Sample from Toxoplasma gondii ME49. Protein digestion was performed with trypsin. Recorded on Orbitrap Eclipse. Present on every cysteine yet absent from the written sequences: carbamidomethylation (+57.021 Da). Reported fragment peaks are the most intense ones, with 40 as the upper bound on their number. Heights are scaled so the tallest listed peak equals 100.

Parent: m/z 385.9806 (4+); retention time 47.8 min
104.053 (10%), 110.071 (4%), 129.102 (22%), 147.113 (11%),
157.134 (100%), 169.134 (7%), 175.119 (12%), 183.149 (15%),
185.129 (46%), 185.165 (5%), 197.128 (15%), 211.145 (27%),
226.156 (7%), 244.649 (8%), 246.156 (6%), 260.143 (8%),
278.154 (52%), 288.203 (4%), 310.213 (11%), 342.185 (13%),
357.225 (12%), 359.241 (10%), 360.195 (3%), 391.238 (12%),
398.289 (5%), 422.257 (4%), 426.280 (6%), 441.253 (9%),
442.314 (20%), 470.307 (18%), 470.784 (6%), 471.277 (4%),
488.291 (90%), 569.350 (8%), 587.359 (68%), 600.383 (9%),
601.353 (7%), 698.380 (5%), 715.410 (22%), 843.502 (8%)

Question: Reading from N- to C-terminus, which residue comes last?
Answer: Arginine, i.e. R.

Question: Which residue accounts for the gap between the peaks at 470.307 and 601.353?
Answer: Taking the difference yields 131.046, in agreement with methionine (M), residue mass 131.040.

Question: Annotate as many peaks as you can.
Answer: M immonium 104.053, y1+ 175.119, y2+ 246.156, b3+ 357.225, y3+ 359.241, y7++ 422.257, a4+ 442.314, b4+ 470.307, y8++ 470.784, y5+ 600.383, b5+ 601.353, y6-NH3+ 698.380, y6+ 715.410, y7+ 843.502

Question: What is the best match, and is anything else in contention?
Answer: RVTIMPKDIQLAR
ID confidence: very high, 99%